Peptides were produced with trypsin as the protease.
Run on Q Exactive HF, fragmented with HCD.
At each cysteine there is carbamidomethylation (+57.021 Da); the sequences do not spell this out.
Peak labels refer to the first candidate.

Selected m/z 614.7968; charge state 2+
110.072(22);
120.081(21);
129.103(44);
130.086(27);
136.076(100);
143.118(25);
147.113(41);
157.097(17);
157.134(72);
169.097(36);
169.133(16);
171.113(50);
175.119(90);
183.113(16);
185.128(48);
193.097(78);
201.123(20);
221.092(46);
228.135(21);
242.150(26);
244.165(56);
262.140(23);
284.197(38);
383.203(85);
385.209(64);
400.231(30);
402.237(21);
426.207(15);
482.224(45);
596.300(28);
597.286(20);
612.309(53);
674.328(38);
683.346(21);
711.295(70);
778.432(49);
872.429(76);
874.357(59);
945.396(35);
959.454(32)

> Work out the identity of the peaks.
129.103 y1-18, 130.086 y1-17, 136.076 immonium Y, 143.118 a2, 147.113 y1, 171.113 b2, 242.150 internal GLA, 262.140 y2, 284.197 b3, 482.224 y4, 711.295 y7, 874.357 y8, 945.396 y9

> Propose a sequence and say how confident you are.
  LGLAYGGDGYDK	0.99

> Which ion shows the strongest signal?
For m/z 136.076, the assignment is immonium Y: the immonium ion of tyrosine.